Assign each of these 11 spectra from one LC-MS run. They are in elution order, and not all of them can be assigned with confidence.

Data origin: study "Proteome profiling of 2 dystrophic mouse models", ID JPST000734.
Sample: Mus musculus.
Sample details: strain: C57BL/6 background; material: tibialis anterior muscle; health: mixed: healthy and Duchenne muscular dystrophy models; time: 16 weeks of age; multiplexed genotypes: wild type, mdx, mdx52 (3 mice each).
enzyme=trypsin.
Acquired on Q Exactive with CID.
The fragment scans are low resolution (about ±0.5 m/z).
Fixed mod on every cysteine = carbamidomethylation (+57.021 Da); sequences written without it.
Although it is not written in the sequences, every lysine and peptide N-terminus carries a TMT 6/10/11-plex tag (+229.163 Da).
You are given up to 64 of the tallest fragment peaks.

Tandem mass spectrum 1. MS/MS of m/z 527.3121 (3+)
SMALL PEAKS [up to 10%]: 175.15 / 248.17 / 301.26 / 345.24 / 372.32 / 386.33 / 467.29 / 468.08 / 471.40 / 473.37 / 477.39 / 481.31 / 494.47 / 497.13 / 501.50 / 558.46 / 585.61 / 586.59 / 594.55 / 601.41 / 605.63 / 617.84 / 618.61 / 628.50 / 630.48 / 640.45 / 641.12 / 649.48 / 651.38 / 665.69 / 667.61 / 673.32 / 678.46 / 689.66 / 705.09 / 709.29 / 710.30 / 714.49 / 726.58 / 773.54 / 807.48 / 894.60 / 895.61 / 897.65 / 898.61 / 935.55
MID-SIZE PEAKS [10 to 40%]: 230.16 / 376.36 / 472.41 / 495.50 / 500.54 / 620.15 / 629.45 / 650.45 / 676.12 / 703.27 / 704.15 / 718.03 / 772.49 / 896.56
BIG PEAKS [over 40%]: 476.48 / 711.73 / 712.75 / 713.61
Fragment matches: y1 +R = 175.15 | y5++ = 476.48 | y8++ +AQE = 640.45 | b1 +A = 301.26 | b2 +A = 372.32 | b3 +Q = 500.54 | b4 +E = 629.45 | b5 +E[Methyl] = 772.49 | b6 +Y = 935.55 | y3-NH3 = 628.50 | a3 = 472.41 | b3 M+1 = 501.50 | b4 M+1 = 630.48 | b5 M+1 = 773.54
Best match: AAQEE[Methyl]YIKR - 0.85

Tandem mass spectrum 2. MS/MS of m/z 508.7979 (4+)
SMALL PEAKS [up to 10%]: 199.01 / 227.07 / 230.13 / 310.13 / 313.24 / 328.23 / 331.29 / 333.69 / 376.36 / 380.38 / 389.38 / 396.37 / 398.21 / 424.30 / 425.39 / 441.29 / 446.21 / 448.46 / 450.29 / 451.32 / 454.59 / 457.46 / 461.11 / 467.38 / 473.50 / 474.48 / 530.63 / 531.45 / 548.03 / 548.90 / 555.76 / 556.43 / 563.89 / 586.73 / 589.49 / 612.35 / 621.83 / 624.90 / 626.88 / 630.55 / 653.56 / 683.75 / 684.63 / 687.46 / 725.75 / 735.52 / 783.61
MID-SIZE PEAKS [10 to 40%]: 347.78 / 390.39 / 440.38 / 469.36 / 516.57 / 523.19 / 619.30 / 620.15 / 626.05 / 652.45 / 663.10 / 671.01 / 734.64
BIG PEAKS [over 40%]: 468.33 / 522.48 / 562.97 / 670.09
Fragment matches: -
Best match: unidentified

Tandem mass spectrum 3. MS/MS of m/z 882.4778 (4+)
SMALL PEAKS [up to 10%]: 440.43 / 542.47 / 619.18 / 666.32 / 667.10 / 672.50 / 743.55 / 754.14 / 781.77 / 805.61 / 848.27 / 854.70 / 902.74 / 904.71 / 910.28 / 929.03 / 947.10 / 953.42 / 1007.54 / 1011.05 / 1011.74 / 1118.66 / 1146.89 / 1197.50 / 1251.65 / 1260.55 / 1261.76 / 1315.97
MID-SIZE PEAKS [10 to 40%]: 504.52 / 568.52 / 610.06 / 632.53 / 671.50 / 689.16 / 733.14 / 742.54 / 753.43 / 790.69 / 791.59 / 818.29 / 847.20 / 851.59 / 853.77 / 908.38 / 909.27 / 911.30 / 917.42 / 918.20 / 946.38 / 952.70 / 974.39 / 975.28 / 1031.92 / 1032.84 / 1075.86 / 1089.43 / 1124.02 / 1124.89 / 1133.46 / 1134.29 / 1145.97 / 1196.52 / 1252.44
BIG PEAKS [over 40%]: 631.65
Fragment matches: y5 = 805.61 | y6 +V = 904.71 | y7 +K = 1261.76 | y7++ = 631.65 | y8++ +D = 689.16 | y9++ +E = 753.43 | y11++ +AE = 853.77 | y12++ +Q[Deamidated] = 918.20 | y14++ +DL = 1031.92 | y15++ +D = 1089.43 | y16++ +L = 1145.97 | y17++ +T = 1196.52 | y18++ +Q = 1260.55 | b3 +ALQ = 542.47 | b4 +E = 671.50 | b5 +A = 742.54 | b6++ +H = 440.43 | b7 +Q = 1007.54 | b7++ = 504.52 | b8++ +Q = 568.52 | b11++ +TLD = 733.14 | b12++ +D = 790.69 | b13++ +L = 847.20 | b18++ = 1133.46 | b20+++ +KV = 908.38 | y18-H2O++ = 1251.65 | b8-NH3 = 1118.66 | b4 M+1 = 672.50 | b5 M+1 = 743.55
Best match: ALQEAHQQTLDDLQ[Deamidated]AEEDKVNTLTK - 0.65; or ALQEAHQQ[Deamidated]TLDDLQAEEDKVNTLTK - 0.15; or ALQEAHQQTLDDLQAEEDKVNTLTK isolated at M+1 - 0.10

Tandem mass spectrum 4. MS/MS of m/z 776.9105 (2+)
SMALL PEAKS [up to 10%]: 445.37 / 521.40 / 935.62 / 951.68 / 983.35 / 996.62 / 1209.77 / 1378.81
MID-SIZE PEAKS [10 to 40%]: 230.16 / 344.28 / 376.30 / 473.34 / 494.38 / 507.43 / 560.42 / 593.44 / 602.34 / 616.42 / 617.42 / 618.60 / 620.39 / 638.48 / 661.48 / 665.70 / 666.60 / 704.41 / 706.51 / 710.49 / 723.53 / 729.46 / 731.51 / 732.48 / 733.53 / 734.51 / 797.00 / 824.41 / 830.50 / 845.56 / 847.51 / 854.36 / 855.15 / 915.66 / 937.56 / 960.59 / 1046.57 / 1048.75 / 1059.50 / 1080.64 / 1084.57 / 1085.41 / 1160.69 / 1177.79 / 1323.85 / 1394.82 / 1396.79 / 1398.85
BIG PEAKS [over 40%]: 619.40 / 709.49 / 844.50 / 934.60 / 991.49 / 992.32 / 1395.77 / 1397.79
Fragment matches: y1 +K = 376.30 | y2 +M = 507.43 | y3 +M = 638.48 | y4 +A = 709.49 | y5 +D = 824.41 | y6 +L = 937.56 | y7 +E[Methyl] = 1080.64 | y8 +E = 1209.77 | b1 +N = 344.28 | b2 +E = 473.34 | b3 +E[Methyl] = 616.42 | b4 +L = 729.46 | b5 +D = 844.50 | b6 +A = 915.66 | b7 +M = 1046.57 | b8-NH3 = 1160.69 | a2 = 445.37 | y4 M+1 = 710.49 | b5 M+1 = 845.56
Best match: NEE[Methyl]LDAMMK - 0.90

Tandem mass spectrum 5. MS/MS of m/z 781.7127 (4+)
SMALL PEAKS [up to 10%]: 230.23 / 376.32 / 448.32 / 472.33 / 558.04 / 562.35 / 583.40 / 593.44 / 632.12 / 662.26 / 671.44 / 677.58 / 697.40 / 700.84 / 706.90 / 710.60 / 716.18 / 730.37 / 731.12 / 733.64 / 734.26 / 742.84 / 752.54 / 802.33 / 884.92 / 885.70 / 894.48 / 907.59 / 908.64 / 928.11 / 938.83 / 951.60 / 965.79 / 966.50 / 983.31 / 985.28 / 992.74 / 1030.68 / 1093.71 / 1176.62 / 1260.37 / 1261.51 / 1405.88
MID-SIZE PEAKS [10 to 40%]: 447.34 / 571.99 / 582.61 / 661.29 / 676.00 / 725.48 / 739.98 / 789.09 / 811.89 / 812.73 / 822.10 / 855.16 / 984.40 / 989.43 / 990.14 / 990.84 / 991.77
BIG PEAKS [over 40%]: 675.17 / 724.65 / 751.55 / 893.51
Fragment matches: -
Best match: unidentified

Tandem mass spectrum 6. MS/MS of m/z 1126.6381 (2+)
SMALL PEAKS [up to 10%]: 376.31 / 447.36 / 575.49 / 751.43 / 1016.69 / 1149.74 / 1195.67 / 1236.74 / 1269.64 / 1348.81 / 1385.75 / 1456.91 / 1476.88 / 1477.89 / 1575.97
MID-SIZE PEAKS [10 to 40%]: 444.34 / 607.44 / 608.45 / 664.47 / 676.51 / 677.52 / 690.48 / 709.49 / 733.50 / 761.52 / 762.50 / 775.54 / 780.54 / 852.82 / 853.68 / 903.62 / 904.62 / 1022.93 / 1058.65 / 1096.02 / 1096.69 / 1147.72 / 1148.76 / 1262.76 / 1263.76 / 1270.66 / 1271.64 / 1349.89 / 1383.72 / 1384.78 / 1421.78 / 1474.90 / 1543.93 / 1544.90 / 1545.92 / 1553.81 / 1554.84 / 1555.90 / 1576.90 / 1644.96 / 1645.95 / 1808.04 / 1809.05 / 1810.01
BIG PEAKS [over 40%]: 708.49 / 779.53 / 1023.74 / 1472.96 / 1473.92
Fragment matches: y1 +K = 376.31 | y2 +A = 447.36 | y3 +Q = 575.49 | y4 +T = 676.51 | y5 +V = 775.54 | y6 +Q = 903.62 | y7 +I = 1016.69 | y8 +M = 1147.72 | y9 +D = 1262.76 | y11 +PL = 1472.96 | y12 +A = 1543.93 | y13 +T = 1644.96 | y14 +Y = 1808.04 | b2 +TI = 444.34 | b3 +Y = 607.44 | b4 +T = 708.49 | b5 +A = 779.53 | b10 = 1348.81 | b11 +Q = 1476.88 | b12 +V = 1575.97 | b4-H2O = 690.48 | b5-H2O = 761.52 | a5 = 751.43 | b3 M+1 = 608.45 | y4 M+1 = 677.52 | b4 M+1 = 709.49 | b5-H2O M+1 = 762.50 | b5 M+1 = 780.54 | y6 M+1 = 904.62 | y8 M+1 = 1148.76 | b11 M+1 = 1477.89
Best match: TIYTAPLDMIQVTQAK isolated at M+1 - 0.98

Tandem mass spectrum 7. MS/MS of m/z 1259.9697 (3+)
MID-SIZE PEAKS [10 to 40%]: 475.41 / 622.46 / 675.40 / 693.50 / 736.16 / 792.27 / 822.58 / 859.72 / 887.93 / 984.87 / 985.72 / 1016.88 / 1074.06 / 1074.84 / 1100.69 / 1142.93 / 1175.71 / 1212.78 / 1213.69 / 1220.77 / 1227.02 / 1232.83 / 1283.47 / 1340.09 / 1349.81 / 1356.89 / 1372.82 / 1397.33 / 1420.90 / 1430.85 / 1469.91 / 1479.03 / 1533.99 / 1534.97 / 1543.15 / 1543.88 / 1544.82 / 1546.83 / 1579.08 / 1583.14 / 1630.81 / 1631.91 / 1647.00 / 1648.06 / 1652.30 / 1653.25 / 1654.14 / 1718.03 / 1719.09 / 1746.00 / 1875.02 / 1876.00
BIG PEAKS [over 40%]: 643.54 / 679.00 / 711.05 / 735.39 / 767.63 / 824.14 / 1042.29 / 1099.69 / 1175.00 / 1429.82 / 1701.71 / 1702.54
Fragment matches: y2 +VK = 475.41 | y3 +F = 622.46 | y4 +A = 693.50 | y5 +E = 822.58 | y6 +Y = 985.72 | y7 +N = 1099.69 | y8 +I = 1212.78 | y9 +C = 1372.82 | y10 +G = 1429.82 | y11 +N[Deamidated] = 1544.82 | y12 +S = 1631.91 | b6 = 1220.77 | b7 +E = 1349.81 | b7++ = 675.40 | b8 +A = 1420.90 | b8++ = 711.05 | b9 +L = 1533.99 | b9++ = 767.63 | b10 +L = 1647.00 | b10++ = 824.14 | b11 +A = 1718.03 | b11++ = 859.72 | b12++ +G = 887.93 | b14++ +QE = 1016.88 | b15++ +D = 1074.06 | b17++ +SN[Deamidated] = 1175.00 | b20++ +GCI = 1340.09 | b21++ +N = 1397.33 | b22++ +Y = 1479.03 | b23++ +E = 1543.15 | b24++ +A = 1579.08 | b25++ +F = 1652.30 | b22-H2O++ = 1469.91 | y26++ or b26++ = 1701.71 | y7 M+1 = 1100.69 | y8 M+1 = 1213.69 | y10 M+1 = 1430.85 | b9 M+1 = 1534.97 | b10 M+1 = 1648.06 | b11 M+1 = 1719.09
Best match: M[Oxidation]KEEEVEALLAGQEDSN[Deamidated]GCINYEAFVK - 0.85; or M[Oxidation]KEEEVEALLAGQ[Deamidated]EDSNGCINYEAFVK - 0.05
These differ only in where the modification sits.

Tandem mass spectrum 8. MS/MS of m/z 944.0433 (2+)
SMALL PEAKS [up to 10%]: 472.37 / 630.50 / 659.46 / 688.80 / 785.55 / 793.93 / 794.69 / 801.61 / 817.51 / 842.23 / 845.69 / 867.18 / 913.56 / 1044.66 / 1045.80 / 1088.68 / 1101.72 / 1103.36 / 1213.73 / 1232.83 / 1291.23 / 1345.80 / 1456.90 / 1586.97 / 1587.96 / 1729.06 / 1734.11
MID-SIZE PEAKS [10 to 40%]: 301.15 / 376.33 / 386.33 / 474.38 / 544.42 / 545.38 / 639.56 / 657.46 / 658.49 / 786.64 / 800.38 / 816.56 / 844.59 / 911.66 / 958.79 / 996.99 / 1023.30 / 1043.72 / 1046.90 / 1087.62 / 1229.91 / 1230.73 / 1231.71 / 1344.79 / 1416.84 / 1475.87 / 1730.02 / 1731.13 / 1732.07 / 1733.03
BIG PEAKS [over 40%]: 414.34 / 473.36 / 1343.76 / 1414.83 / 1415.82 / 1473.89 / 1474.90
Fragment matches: y1 +K = 376.33 | y2 +P = 473.36 | y3 +A = 544.42 | y4 +I = 657.46 | y7 +NEE[Methyl] = 1043.72 | y8 +W = 1229.91 | y9++ +F = 688.80 | y10 +P = 1473.89 | y11 +L = 1586.97 | y11++ = 793.93 | b1 +A = 301.15 | b2 +L = 414.34 | b4 +PF = 658.49 | b5 +W = 844.59 | b7 +NE = 1087.62 | b8 +E[Methyl] = 1230.73 | b9 +I = 1343.76 | b10 +A = 1414.83 | y4-H2O = 639.56 | y6-H2O = 911.66 | y10-NH3 = 1456.90 | b8-NH3 = 1213.73 | a2 = 386.33 | a4 = 630.50 | a5 = 816.56 | y2 M+1 = 474.38 | y3 M+1 = 545.38 | b4 M+1 = 659.46 | b5 M+1 = 845.69 | y7 M+1 = 1044.66 | b7 M+1 = 1088.68 | b8 M+1 = 1231.71 | b9 M+1 = 1344.79 | b10 M+1 = 1415.82 | y10 M+1 = 1474.90 | y11 M+1 = 1587.96
Best match: ALPFWNEE[Methyl]IAPK - 0.80; or ALPFWNE[Methyl]EIAPK - 0.10
These differ only in where the modification sits.

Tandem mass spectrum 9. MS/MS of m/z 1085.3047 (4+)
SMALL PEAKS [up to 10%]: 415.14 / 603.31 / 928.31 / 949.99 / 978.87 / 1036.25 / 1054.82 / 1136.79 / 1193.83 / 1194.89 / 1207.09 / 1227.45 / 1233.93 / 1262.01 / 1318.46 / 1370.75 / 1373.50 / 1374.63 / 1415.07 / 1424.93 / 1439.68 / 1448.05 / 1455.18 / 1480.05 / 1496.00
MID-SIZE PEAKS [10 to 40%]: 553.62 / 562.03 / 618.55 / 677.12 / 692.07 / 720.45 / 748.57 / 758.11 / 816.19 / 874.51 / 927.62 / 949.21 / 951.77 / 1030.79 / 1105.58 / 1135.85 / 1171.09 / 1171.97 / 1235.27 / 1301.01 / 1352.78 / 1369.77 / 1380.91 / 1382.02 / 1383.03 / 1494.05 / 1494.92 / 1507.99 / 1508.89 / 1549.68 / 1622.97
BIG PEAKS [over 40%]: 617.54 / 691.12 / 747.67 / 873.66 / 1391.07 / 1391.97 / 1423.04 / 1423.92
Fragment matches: y6 = 720.45 | y12 = 1369.77 | y15++ +N[Deamidated]KD = 978.87 | y16++ +N = 1036.25 | y21++ = 1301.01 | y22++ +M[Oxidation] = 1374.63 | y23++ +P = 1423.04 | y23+++ = 949.21 | y24++ +L = 1480.05 | b5 = 1105.58 | b5++ = 553.62 | b6++ +Q = 617.54 | b7 +F = 1380.91 | b8 +L = 1494.05 | b8++ = 747.67 | b20++ = 1549.68 | b25+++ = 1207.09 | b7++ or y16+++ = 691.12 | a7 or y12-NH3 = 1352.78 | y12 M+1 = 1370.75 | b8 M+1 = 1494.92
Best match: KIEFEQFLPM[Oxidation]MQAISNN[Deamidated]KDQGGYEDFVEGLR - 0.25; or KIEFEQFLPM[Oxidation]MQAISN[Deamidated]NKDQGGYEDFVEGLR - 0.20; or KIEFEQFLPM[Oxidation]MQAISNNKDQ[Deamidated]GGYEDFVEGLR - 0.15; or KIEFEQFLPM[Oxidation]MQ[Deamidated]AISNNKDQGGYEDFVEGLR - 0.15
These differ only in where the modification sits.

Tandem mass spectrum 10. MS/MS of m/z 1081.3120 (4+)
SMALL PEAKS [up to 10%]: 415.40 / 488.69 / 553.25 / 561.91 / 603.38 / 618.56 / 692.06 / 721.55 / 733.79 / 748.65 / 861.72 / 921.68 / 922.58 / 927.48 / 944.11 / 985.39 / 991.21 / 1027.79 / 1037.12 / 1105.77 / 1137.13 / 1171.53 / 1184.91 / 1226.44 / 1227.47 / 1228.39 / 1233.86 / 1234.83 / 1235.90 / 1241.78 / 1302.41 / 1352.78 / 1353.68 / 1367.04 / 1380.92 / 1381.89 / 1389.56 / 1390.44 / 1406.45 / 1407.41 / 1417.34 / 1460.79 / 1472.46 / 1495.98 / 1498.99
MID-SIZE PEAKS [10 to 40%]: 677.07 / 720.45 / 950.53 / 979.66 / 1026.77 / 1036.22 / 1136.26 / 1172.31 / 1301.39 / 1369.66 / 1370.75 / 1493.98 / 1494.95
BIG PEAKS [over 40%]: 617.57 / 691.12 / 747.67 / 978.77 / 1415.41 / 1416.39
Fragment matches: y6 = 720.45 | y12 = 1369.66 | y14++ +KD = 921.68 | y15++ +N = 978.77 | y16++ +N[Deamidated] = 1036.22 | y18++ +IS = 1136.26 | y19++ +A = 1171.53 | y20++ +Q = 1235.90 | y21++ +M = 1301.39 | y23++ +PM = 1415.41 | y23+++ = 944.11 | b3++ +KIE = 415.40 | b5 +FE = 1105.77 | b5++ = 553.25 | b6 +Q = 1233.86 | b6++ = 617.57 | b7 +F = 1380.92 | b8 +L = 1493.98 | b8++ = 747.67 | b10++ +PM = 861.72 | b12++ +MQ = 991.21 | b13++ +A = 1026.77 | y23-H2O++ = 1406.45 | b7++ or y16+++ = 691.12 | a7 or y12-NH3 = 1352.78 | y6 M+1 = 721.55 | b6 M+1 = 1234.83 | y12 M+1 = 1370.75 | b7 M+1 = 1381.89 | b8 M+1 = 1494.95
Best match: KIEFEQFLPMMQAISN[Deamidated]NKDQGGYEDFVEGLR - 0.45; or KIEFEQFLPMMQAISNN[Deamidated]KDQGGYEDFVEGLR - 0.35; or KIEFEQFLPMMQAISNNKDQ[Deamidated]GGYEDFVEGLR - 0.15
These differ only in where the modification sits.

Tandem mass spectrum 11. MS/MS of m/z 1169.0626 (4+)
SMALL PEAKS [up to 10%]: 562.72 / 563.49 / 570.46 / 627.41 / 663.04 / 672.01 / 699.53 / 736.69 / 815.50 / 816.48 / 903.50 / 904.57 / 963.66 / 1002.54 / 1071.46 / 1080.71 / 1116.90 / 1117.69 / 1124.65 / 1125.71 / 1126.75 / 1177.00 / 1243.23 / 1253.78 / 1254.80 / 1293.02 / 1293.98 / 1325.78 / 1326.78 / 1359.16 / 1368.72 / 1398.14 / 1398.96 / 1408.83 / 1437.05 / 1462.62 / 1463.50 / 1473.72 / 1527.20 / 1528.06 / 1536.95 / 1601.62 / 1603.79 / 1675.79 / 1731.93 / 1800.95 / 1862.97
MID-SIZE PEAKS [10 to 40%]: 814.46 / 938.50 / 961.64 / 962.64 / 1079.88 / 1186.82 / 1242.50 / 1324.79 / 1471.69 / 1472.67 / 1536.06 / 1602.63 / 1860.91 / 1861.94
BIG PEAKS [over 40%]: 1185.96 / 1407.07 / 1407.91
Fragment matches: y4 = 570.46 | y7 +SFV = 903.50 | y8 +V = 1002.54 | y18++ = 1185.96 | y19++ +I = 1242.50 | y20++ +T = 1293.02 | y22++ +PM = 1407.07 | y22+++ = 938.50 | y24++ +EE = 1536.06 | b4 = 699.53 | b5 +D = 814.46 | b6 +F = 961.64 | b7 +Y = 1124.65 | b8 +E = 1253.78 | b9 +A = 1324.79 | b9++ = 663.04 | b11 +FM = 1602.63 | b12 +E = 1731.93 | b13 +E = 1860.91 | b20++ = 1437.05 | b10 or y23++ = 1471.69 | b5 M+1 = 815.50 | y7 M+1 = 904.57 | b6 M+1 = 962.64 | b7 M+1 = 1125.71 | b8 M+1 = 1254.80 | b9 M+1 = 1325.78 | b11 M+1 = 1603.79 | b13 M+1 = 1861.94
Best match: LNEIDFYEAFMEEPMTIPDKPN[Deamidated]SEEEIVSFVEEHR - 0.65